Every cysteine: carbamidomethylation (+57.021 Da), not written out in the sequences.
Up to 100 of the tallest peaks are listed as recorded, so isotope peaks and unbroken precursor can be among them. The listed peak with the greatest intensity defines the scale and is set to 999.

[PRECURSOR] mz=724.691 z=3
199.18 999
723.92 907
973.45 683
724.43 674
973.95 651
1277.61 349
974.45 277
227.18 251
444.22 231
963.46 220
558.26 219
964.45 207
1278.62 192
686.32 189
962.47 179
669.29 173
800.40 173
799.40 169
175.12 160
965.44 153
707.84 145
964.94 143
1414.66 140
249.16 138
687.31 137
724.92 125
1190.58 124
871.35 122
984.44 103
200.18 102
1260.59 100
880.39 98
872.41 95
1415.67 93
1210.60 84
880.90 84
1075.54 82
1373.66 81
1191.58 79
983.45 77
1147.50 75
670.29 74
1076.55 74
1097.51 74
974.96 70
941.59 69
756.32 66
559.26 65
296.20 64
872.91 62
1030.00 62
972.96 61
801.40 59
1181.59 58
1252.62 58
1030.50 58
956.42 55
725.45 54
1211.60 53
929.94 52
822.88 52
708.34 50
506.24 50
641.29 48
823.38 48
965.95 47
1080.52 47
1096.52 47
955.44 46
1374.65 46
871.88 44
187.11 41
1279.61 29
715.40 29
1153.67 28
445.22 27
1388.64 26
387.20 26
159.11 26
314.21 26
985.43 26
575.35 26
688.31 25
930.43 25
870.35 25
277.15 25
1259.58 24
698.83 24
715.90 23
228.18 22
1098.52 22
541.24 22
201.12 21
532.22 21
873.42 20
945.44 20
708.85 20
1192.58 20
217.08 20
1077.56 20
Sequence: LISVDTEHSN(deam)IYLQNGPDR
Reliability: 0.98
Other candidates: n/a
Modifications: deamidation on N10
Elemental formula: C93H146N26O34
Intensity explained: 66%
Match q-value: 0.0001
Source protein: Ceruloplasmin (CP, P00450)
Precursor neutral mass: 2171.051 Da
Identified fragments: 175.12 is y1, 387.20 is y3, 444.22 is y4, 558.26 is y5, 686.32 is y6, 799.40 is y7, 962.47 is y8, 1075.54 is y9, 1190.58 is y10, 1277.61 is y11, 1414.66 is y12, 707.84 is y12++, 822.88 is y14++, 880.39 is y15++, 929.94 is y16++, 973.45 is y17++, 1030.00 is y18++, 227.18 is b2, 314.21 is b3, 1097.51 is b10, 1210.60 is b11, 1373.66 is b12, 541.24 is y5-NH3, 669.29 is y6-NH3, 945.44 is y8-NH3, 1260.59 is y11-NH3, 698.83 is y12-H2O++, 871.88 is y15-NH3++, 964.45 is y17-H2O++, 964.94 is y17-NH3++, 296.20 is b3-H2O, 199.18 is a2, 159.11 is int SV-CO, 187.11 is int SV, 201.12 is int IS, 217.08 is int DT, 249.16 is int IY-CO, 277.15 is int IY, 200.18 is a2 13C, 228.18 is b2 13C, 445.22 is y4 13C, 670.29 is y6-NH3 13C, 708.34 is y12++ 13C, 708.85 is y12++ 13C2, 823.38 is y14++ 13C, 880.90 is y15++ 13C, 965.44 is y17-NH3++ 13C, 965.95 is y17-NH3++ 13C2, 973.95 is y17++ 13C, 974.45 is y17++ 13C2, 1030.50 is y18++ 13C, 1076.55 is y9 13C, 1077.56 is y9 13C2, 1098.52 is b10 13C, 1191.58 is y10 13C, 1192.58 is y10 13C2, 1211.60 is b11 13C, 1278.62 is y11 13C, 1374.65 is b12 13C, 1415.67 is y12 13C

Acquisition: The origin of the sample is Homo sapiens. Recorded for this sample: material: depleted plasma; treatment: adalimumab; clinical group: axial spondyloarthritis, responder. The protease here was trypsin. Measured on Q Exactive HF.